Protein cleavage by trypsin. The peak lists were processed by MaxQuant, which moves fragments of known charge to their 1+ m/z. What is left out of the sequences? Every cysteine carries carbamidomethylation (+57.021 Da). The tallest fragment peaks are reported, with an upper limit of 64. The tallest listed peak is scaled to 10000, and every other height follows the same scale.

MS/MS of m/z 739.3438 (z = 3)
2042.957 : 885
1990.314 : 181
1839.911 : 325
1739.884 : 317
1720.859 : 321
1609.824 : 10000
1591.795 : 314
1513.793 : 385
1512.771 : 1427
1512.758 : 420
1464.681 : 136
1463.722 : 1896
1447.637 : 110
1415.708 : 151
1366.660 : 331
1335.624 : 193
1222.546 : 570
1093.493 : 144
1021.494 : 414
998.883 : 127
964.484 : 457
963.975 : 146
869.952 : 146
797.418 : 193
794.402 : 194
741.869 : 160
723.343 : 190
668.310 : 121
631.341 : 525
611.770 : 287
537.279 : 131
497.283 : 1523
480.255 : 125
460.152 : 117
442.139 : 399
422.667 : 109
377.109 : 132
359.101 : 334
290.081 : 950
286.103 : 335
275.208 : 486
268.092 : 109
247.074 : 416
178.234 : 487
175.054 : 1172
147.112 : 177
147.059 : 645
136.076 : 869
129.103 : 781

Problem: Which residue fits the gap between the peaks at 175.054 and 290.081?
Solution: The distance between the peaks is 115.027, which fits the residue mass of aspartate (D), 115.027.

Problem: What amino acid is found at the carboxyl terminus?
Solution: Lysine, K.

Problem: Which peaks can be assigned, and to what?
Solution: 147.112 = y1+ +K; 275.208 = y2+ +K; 1415.708 = y11+; 1512.771 = y12+ +P; 1609.824 = y13+ +P; 1839.911 = y15+ +TE; 963.975 = y16++ +S; 1021.494 = y17++ +D; 175.054 = b1+ +[+43.0058]-M; 290.081 = b2+ +D; 377.109 = b3+ +S; 129.103 = y1-H2O+; 1720.859 = y14-H2O+; 359.101 = b3-H2O+; 460.152 = b4-H2O+; 147.059 = a1+; 136.076 = imm Y

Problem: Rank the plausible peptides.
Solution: [+43.0058]-MDSTEPPYSESRFEEIKK
ID confidence: probable